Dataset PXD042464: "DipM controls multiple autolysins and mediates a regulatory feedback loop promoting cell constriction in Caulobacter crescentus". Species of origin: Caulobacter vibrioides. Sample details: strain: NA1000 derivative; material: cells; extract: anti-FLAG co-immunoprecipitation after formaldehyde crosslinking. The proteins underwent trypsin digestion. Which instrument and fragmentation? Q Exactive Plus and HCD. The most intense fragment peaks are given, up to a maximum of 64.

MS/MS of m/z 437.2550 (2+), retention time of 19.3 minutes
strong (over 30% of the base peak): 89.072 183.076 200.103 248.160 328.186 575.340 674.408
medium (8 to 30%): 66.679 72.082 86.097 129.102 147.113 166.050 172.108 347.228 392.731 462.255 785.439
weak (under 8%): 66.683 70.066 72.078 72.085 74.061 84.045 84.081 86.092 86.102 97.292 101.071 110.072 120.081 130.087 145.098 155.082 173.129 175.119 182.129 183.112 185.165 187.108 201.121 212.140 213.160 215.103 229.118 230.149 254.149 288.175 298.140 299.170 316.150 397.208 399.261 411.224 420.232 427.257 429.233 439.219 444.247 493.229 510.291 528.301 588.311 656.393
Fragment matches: imm V (72.082) | imm T (74.061) | imm Q-NH3 (84.045) | imm K-NH3 (84.081) | imm L/I (86.097) | imm Q (101.071) | y(1)-H2O (129.102) | y(1)-NH3 (130.087) | y(1) (147.113) | a(2) (172.108) | b(2)-NH3 (183.076) | internal VI-CO (185.165) | internal DV-CO (187.108) | b(2) (200.103) | internal VI (213.160) | internal DV (215.103) | internal ID (229.118) | y(2)-H2O (230.149) | y(2) (248.160) | y(5)(2+) (288.175) | internal DVT-H2O (298.140) | b(3) (299.170) | internal DVT (316.150) | internal VID (328.186) | y(3) (347.228) | y(7)-H2O(2+) (392.731) | internal VIDV (427.257) | internal IDVT (429.233) | y(4)-H2O (444.247) | y(4) (462.255) | y(5) (575.340) | y(6)-H2O (656.393) | y(6) (674.408) | y(7)-NH3 (785.439)
Sequences that fit:
* AQVIDVTK [near certain]
Modified residues: none
Elemental formula: C38H68N10O13
Calculated mass: 872.4967 Da
Precursor error: -1.5 ppm
Matched intensity: 73%
Bond coverage: 6 of 7
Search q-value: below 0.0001
Taxon: Caulobacter vibrioides
Order not shown by the fragments: A1-Q2